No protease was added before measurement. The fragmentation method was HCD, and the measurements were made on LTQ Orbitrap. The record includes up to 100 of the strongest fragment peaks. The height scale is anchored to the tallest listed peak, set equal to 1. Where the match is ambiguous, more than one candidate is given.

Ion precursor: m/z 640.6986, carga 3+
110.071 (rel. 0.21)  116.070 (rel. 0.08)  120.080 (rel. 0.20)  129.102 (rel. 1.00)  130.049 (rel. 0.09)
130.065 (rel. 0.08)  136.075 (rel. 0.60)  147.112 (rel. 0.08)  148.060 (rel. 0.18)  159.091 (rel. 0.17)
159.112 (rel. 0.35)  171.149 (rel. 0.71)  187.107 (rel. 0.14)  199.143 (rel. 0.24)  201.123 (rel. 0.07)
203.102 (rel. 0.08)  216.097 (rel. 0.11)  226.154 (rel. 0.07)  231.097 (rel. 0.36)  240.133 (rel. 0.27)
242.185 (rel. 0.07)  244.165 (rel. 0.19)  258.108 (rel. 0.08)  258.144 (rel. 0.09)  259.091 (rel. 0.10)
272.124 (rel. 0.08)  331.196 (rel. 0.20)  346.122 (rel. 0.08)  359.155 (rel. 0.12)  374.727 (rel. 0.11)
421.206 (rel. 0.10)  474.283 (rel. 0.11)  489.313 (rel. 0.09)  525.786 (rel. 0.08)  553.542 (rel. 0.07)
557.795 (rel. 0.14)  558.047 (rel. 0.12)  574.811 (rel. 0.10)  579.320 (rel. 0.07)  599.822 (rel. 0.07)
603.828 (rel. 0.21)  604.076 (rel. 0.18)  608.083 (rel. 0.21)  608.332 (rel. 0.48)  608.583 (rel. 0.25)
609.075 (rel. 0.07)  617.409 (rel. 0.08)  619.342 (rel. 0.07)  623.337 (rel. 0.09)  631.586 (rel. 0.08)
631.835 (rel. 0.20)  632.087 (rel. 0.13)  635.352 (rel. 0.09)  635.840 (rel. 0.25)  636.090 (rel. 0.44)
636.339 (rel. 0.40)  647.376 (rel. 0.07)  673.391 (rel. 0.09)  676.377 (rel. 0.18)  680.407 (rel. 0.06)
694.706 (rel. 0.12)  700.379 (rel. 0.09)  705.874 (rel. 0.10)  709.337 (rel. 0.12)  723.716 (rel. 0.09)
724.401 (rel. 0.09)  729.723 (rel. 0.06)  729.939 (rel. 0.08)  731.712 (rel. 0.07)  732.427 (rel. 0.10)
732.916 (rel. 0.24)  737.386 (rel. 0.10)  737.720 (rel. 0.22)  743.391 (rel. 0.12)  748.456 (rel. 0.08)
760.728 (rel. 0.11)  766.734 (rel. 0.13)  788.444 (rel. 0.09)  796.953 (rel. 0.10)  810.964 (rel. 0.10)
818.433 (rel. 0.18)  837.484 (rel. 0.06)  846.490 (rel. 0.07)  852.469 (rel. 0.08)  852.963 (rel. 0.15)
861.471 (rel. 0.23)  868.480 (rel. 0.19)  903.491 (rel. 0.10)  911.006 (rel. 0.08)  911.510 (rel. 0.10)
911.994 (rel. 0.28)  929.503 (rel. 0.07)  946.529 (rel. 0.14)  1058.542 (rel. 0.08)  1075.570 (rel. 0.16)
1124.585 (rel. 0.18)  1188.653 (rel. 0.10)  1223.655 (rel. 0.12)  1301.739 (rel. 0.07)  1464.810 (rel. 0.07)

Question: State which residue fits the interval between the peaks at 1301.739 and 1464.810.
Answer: The interval measures 163.071 and matches tyrosine (Y), residue mass 163.063.

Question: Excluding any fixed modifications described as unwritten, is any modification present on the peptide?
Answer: Nope.

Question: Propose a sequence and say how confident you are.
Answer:
#1 VVEKYLLEKSRLVSQE - 99%

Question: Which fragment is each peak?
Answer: 171.149 [a2]; 136.075 [immonium Y]; 199.143 [b2]; 861.471 [y14++]; 148.060 [y1]; 818.433 [y7]; 1075.570 [y9]; 852.963 [y14-NH3++]; 946.529 [y8]; 421.206 [int EKY]; 732.427 [b6]; 259.091 [y2-NH3]; 911.510 [y15++ isotope]; 796.953 [y13++]; 1188.653 [y10]; 788.444 [y13-NH3++]; 130.049 [y1-H2O]; 673.391 [b11++]; 258.108 [y2-H2O]; 346.122 [y3-NH3]; 911.006 [y15++]; 852.469 [y14-H2O++]; 1058.542 [y9-NH3]; 729.939 [b12++]; 1301.739 [y11]; 929.503 [y8-NH3]; 619.342 [b5]; 1464.810 [y12]
Further peaks fit a co-eluting peptide: VSDGVIKVFNDMKVRKS [z=3] - 187.107 [b2]; 359.155 [b4]; 489.313 [y4]; 617.409 [y5]; 1124.585 [y9]; 1223.655 [y10]